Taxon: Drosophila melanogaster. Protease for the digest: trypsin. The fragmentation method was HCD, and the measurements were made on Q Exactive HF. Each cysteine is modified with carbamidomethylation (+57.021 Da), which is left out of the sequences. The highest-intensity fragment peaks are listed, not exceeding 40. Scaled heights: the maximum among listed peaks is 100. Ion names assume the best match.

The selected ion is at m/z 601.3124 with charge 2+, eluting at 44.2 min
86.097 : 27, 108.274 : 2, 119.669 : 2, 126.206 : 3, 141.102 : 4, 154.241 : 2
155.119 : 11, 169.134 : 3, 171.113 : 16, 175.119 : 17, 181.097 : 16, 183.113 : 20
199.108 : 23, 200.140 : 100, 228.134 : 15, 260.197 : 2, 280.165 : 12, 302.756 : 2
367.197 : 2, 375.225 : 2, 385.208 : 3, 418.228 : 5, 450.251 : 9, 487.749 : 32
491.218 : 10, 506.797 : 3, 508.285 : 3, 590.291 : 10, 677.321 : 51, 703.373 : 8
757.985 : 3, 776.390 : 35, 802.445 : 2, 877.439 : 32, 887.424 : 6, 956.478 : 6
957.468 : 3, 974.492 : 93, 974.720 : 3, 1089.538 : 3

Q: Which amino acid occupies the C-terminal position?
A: R (arginine).

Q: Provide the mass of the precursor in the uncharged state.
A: In daltons, 1200.610, from (m/z − 1.00728) × 2.

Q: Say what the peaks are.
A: 175.119 -> y1 | 491.218 -> y4 | 590.291 -> y5 | 677.321 -> y6 | 776.390 -> y7 | 877.439 -> y8 | 974.492 -> y9 | 487.749 -> y9^2 | 228.134 -> b2 | 956.478 -> y9-H2O | 957.468 -> y9-NH3 | 200.140 -> a2 | 171.113 -> int PT-CO | 181.097 -> int PT-H2O | 199.108 -> int PT | 385.208 -> int PTVS | 86.097 -> immonium L/I

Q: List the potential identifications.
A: NLPTVSVNSDR
Probability: 99%
Alternatives: -

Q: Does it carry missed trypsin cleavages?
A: No missed sites.

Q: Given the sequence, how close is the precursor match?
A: The calculated value is m/z 601.3122, and the resulting error is +0.3 ppm.

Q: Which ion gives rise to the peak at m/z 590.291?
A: Ion y5 is the peak at m/z 590.291: the last 5 residues (VNSDR), charge 1+.

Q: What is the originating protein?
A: Fat-body protein 1 (Fbp1, Q04691), residues 396 to 406.